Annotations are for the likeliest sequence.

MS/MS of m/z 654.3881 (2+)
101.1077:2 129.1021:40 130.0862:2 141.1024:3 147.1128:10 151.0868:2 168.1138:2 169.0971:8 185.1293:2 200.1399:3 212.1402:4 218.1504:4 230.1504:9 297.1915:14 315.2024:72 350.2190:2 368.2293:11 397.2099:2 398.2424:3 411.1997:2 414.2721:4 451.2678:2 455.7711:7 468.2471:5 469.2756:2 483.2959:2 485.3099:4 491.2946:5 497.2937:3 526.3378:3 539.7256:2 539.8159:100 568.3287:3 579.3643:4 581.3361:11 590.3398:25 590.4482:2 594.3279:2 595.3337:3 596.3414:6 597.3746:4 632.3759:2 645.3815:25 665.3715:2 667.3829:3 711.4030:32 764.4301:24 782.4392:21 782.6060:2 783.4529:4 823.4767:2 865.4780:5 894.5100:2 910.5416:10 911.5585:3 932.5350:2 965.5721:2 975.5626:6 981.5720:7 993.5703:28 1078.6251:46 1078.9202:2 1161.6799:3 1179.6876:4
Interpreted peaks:
y1	147.1128
y2	218.1504
y3	315.2024
y4	414.2721
y5	485.3099
y7	711.4030
y8	782.4392
y9	910.5416
y9^2	455.7711
y10	981.5720
y10^2	491.2946
y11	1078.6251
y11^2	539.8159
y12	1179.6876
y12^2	590.3398
b2	230.1504
b4	398.2424
b5	526.3378
b6	597.3746
b8	823.4767
b9	894.5100
b10	993.5703
b10^2	497.2937
b12	1161.6799
b12^2	581.3361
y1-18	129.1021
y1-17	130.0862
y2-18	200.1399
y3-18	297.1915
y6-18	596.3414
y8-18	764.4301
b2-18	212.1402
b6-18	579.3643
b10-18	975.5626
a1	101.1077
precursor-18^2	645.3815
int PA-28	141.1024
int PA	169.0971
int PAKA	368.2293
int PEAV	397.2099
int PAKAPE	594.3279
Leading candidate: KTPAKAPEAVPAK, probability 99%
Chemical formula: C59H102N16O17
Theoretical neutral mass: 1306.7609 Da
Precursor error: +0.6 ppm
Bonds covered: 11 of 12
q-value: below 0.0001
Protein match: RNA polymerase sigma factor SigA (sigA, B2UM02)
Taxon: Akkermansia muciniphila
Order not fixed by the main ion series: P7-E8

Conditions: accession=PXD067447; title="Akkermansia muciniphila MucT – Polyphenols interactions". Organism: Akkermansia muciniphila ATCC BAA-835. Sample conditions: strain: MucT (ATCC BAA-835); material: cells; medium: basal medium; treatment: vehicle control; time: 21 h. Cleavage enzyme: trypsin. Setup: Orbitrap Exploris 480, HCD.